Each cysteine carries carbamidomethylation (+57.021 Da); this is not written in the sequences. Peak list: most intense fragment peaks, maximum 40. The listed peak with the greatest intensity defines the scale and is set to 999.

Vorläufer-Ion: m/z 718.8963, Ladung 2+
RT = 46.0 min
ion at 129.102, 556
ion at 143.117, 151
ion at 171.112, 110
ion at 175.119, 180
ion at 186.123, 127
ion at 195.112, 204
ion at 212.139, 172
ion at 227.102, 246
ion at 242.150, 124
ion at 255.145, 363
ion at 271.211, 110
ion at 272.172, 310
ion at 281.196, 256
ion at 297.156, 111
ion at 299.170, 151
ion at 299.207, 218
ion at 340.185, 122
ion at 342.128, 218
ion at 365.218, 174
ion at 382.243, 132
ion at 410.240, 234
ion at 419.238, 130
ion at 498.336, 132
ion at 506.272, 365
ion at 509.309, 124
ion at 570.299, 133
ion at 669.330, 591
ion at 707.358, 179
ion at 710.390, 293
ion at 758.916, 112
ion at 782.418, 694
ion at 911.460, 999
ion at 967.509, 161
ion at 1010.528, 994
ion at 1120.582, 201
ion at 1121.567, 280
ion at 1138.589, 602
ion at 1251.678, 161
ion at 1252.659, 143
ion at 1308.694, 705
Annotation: 143.12 = GI-CO internal | 171.11 = GI internal | 175.12 = y1 | 186.12 = b2 | 242.15 = IQ internal | 255.15 = y2-NH3 | 271.21 = a3 | 272.17 = y2 | 281.20 = b3-H2O | 299.17 = GIQ internal | 299.21 = b3 | 410.24 = b4-NH3 | 419.24 = y3 | 506.27 = y4 | 509.31 = b5-NH3 | 669.33 = y5 | 710.39 = precursor-NH3(2+) | 782.42 = y6 | 911.46 = y7 | 1010.53 = y8 | 1120.58 = y9-H2O | 1121.57 = y9-NH3 | 1138.59 = y9 | 1251.68 = y10 | 1308.69 = y11
Sequence: KGIQVELYSFPR (prob. 99%)
Elemental formula: C67H105N17O18
Bond coverage: 11 of 11
Source protein: Vascular cell adhesion protein 1 (VCAM1, P19320)
Residues: 394-405
Taxon: Homo sapiens

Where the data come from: The sample comes from Homo sapiens. Note that fragmentation was by HCD.